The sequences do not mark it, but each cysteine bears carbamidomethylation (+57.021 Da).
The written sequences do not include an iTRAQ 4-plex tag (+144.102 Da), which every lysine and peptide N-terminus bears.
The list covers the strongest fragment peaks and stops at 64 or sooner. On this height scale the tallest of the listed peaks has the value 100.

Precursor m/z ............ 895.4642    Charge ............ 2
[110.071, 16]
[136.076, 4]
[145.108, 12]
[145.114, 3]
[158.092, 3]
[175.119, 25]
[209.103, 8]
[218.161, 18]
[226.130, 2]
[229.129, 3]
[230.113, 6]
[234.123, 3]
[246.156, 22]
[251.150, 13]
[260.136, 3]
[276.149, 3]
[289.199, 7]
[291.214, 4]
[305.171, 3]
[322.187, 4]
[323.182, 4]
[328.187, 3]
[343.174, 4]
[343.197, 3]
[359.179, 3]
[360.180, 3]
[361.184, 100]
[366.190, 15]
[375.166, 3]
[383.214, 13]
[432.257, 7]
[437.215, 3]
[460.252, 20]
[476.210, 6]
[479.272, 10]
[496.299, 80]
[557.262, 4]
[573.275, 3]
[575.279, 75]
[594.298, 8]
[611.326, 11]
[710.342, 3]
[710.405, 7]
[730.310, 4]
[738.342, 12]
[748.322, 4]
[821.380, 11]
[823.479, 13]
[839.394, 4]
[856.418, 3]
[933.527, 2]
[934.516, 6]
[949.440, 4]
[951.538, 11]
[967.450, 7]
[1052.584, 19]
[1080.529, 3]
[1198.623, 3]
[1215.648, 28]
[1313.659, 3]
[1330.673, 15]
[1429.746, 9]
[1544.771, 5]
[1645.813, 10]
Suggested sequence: TDVN[Deamidated]YTQLVDLHAR
Estimated confidence: 0.99
Modified residues: deamidation on N4 | Calculated mass: 1788.9128 Da | Precursor error: +0.6 ppm | Matched intensity: 89% | Backbone bonds with an ion: 13 of 13 | Measured neutral mass: 1788.914 Da
What each peak is:
- H immonium, 110.071
- Y immonium, 136.076
- tag ion, 145.108
- y_1-NH3, 158.092
- y_1, 175.119
- internal-HA, 209.103
- a_1, 218.161
- y_2-NH3, 229.129
- internal-TQ, 230.113
- b_1, 246.156
- internal-LH, 251.150
- internal-LHA, 322.187
- internal-LVD, 328.187
- b_2-H2O, 343.174
- internal-TQL, 343.197
- b_2, 361.184
- y_3-NH3, 366.190
- y_3, 383.214
- a_3, 432.257
- internal-DLHA, 437.215
- b_3, 460.252
- y_4-NH3, 479.272
- y_4, 496.299
- b_4, 575.279
- y_5-NH3, 594.298
- y_5, 611.326
- b_5, 738.342
- b_6-H2O, 821.380
- y_7, 823.479
- b_6, 839.394
- y_8-H2O, 933.527
- y_8-NH3, 934.516
- b_7-H2O, 949.440
- y_8, 951.538
- b_7, 967.450
- y_9, 1052.584
- b_8, 1080.529
- y_10-NH3, 1198.623
- y_10, 1215.648
- y_11-NH3, 1313.659
- y_11, 1330.673
- y_12, 1429.746
- b_12, 1544.771

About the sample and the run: The origin of the sample is Mus musculus. Sample details: material: sperm; itraq mix: Cmtm4 knockout and wild type. Enzymatic digestion was performed using trypsin. The spectra were recorded on Q Exactive.